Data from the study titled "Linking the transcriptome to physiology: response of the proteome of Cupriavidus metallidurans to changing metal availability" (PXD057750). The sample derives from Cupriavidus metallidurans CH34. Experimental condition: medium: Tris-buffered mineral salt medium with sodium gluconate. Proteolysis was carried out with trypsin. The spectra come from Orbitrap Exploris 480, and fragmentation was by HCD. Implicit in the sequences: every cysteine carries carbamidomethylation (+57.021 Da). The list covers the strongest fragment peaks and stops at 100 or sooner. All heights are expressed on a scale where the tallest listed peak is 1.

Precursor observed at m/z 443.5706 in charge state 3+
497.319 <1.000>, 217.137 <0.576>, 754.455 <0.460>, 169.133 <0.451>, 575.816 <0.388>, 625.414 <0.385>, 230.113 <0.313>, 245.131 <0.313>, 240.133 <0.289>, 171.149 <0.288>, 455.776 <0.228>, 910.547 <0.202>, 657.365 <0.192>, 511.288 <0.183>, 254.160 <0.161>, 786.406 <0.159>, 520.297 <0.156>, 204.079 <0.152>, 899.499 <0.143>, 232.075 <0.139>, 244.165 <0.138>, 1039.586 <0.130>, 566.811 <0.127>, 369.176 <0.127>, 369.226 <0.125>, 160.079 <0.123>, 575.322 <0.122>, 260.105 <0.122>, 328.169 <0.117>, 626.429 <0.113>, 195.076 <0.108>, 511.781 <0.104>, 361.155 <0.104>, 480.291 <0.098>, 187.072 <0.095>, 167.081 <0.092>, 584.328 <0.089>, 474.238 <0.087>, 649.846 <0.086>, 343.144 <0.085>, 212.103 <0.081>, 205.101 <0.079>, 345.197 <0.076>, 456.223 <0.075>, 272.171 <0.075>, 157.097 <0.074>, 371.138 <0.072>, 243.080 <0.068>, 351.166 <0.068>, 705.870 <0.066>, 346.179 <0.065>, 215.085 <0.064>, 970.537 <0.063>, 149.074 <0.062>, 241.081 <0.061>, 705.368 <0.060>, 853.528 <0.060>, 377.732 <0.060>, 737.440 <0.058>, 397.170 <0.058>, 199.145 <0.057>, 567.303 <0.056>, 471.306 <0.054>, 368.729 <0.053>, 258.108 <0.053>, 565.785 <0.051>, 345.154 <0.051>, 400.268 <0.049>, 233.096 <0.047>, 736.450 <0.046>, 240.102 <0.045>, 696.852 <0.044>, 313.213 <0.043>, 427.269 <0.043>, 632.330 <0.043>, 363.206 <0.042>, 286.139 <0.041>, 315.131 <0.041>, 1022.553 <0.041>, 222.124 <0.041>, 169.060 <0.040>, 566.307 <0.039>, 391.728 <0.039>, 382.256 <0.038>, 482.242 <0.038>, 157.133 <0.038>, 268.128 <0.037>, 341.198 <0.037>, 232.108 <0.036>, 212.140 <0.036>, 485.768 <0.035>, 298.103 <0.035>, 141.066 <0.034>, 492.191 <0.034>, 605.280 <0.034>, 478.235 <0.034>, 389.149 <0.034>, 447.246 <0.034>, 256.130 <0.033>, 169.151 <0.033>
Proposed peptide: VVCALEGEAKPR (prob. 0.90)
Modified residues: only the fixed ones | Chemical formula: C56H97N17O18S | Share of listed intensity explained: 12% | Backbone bonds with an ion: 8 of 11 | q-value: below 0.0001 | Source protein: Regulator of nucleoside diphosphate kinase (rnk, Q1LHP9) | Species: Cupriavidus metallidurans
Fragment assignments: 171.149 is a2, 657.365 is y6, 254.160 is y2-H2O, 786.406 is y7, 899.499 is y8, 272.171 is y2, 970.537 is y9, 199.145 is b2, 471.306 is y4, 565.785 is y10^2+, 400.268 is y3, 382.256 is y3-H2O, 485.768 is y9^2+
Another precursor seems to contribute: IMTQMQEGVEKPRPK (4+, m/z 443.73): 244.165 is y2, 245.131 is b2, 346.179 is b3, 474.238 is b4, 497.319 is y4, 605.280 is b5, 625.414 is y5, 754.455 is y6, 853.528 is y7, 910.547 is y8, 1039.586 is y9